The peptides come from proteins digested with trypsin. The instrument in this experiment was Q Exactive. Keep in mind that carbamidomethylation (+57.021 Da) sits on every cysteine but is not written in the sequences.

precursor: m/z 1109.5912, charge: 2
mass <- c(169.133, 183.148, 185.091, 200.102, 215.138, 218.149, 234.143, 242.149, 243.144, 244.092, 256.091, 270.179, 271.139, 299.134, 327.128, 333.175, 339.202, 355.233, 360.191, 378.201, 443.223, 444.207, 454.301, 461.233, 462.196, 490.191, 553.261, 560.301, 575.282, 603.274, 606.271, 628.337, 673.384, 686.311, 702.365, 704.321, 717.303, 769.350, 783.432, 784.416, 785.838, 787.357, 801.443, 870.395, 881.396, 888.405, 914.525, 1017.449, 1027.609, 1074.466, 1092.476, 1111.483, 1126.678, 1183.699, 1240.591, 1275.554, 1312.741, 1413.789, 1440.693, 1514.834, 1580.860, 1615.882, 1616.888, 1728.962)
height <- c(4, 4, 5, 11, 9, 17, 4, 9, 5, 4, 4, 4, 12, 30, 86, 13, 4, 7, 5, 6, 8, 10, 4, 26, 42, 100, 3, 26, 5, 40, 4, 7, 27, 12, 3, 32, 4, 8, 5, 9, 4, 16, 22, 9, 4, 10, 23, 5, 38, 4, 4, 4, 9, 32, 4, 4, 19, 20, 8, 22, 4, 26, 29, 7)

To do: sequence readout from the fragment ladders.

The 2+ precursor at m/z 1109.5912 corresponds to a neutral mass of 2217.168 Da.

Series: y; read from: C-terminus; start: water plus a proton (19.018):
y2 218.149: +199.131 = tentatively A + K, order unknown
y3 333.175: +115.026 = D
y4 461.233: +128.058 = Q
y5 560.301: +99.068 = V
y6 673.384: +113.083 = L/I
y7 801.443: +128.059 = Q
y8 914.525: +113.082 = L/I
y9 1027.609: +113.084 = L/I
y10 1126.678: +99.069 = V
y11 1183.699: +57.021 = G
y12 1312.741: +129.042 = E
y13 1413.789: +101.048 = T
y14 1514.834: +101.045 = T
y15 1615.882: +101.048 = T
y16 1728.962: +113.080 = L/I
Interval from the last y ion to the full peptide (MH+): 489.21 = an open gap

b fragments, read from the N-terminus, starting with one proton (1.007):
b? 256.091: +255.084 = an open gap
b? 327.128: +71.037 = A
b? 490.191: +163.063 = Y
b? 603.274: +113.083 = L/I
b? 704.321: +101.047 = T
b? 1092.476: +388.155 = an open gap

Partial sequence: [gap 255.084]AYLTTTEGVLLQLVQD[gap 199.131]. L = Leu or Ile.

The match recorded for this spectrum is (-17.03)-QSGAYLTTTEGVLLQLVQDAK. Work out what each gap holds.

The gap of 255.084 is (-17.03)-QSG, calculated 255.086.
The gap of 199.131 is AK, calculated 199.132.
Peptide mass: 2217.153 Da (calculated).

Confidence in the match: 90%
What each peak is: 215.138 [int. LT]; 218.149 [y2]; 242.149 [int. LQ]; 244.092 [int. QD]; 256.091 [b3]; 270.179 [int. GVL]; 299.134 [a4]; 327.128 [b4]; 333.175 [y3]; 355.233 [int. LLQ]; 360.191 [int. YLT-H2O]; 378.201 [int. YLT]; 443.223 [y4-H2O]; 444.207 [y4-NH3]; 454.301 [int. VLLQ]; 461.233 [y4]; 462.196 [a5]; 490.191 [b5]; 560.301 [y5]; 575.282 [a6]; 603.274 [b6]; 673.384 [y6]; 686.311 [b7-H2O]; 704.321 [b7]; 783.432 [y7-H2O]; 784.416 [y7-NH3]; 787.357 [b8-H2O]; 801.443 [y7]; 888.405 [b9-H2O]; 914.525 [y8]; 1017.449 [b10-H2O]; 1027.609 [y9]; 1074.466 [b11-H2O]; 1092.476 [b11]; 1126.678 [y10]; 1183.699 [y11]; 1312.741 [y12]; 1413.789 [y13]; 1514.834 [y14]; 1615.882 [y15]; 1616.888 [y15 isotope]; 1728.962 [y16]
Probably mixed in: GAAAIFMMQLDDHLGGSPIQYTEFQNEESK (3+), giving 200.102 [b3]; 234.143 [y2]; 271.139 [b4]; 606.271 [y5]; 881.396 [y7]; 1111.483 [y9]